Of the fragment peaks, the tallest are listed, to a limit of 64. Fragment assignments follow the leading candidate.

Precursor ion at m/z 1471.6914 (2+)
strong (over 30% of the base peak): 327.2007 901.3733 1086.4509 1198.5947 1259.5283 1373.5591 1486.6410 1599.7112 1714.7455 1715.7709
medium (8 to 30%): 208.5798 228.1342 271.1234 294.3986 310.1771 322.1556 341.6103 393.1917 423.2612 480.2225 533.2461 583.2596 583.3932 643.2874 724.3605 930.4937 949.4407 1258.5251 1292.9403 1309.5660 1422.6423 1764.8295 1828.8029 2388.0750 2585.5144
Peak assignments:
y2: 322.1556
y3: 393.1917
y4: 480.2225
y5: 643.2874
y7: 901.3733
y9: 1086.4509
y11: 1258.5251
y12: 1373.5591
y13: 1486.6410
y14: 1599.7112
y15: 1714.7455
y21: 2388.0750
b2: 228.1342
b3: 327.2007
y12-CH4SO: 1309.5660
y13-CH4SO: 1422.6423
b3-NH3: 310.1771
b4-NH3: 423.2612
b7-NH3: 724.3605
y11 isotope: 1259.5283
What it could be:
1. QVVIDGETC[+57.0215]LLDILDTAGQEEYSAM[+15.9949]R	0.99
Modified residues: carbamidomethylation on C9 and oxidation on M25 | Error: -0.1 ppm | Cleavages seen: 14 of 25 | Precursor neutral mass: 2941.368 Da | Stretches of unproven order: Q1-V2, I4-D5, G6-L11, T16-A17, G18-Q19, M25-R26

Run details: Sample organism: Homo sapiens. Conditions of this sample: strain: OVCAR5; material: exosomes from cell culture; health: epithelial ovarian cancer; method: Q Exactive LC-MS/MS. Digested with trypsin. The peptide ions were fragmented by HCD.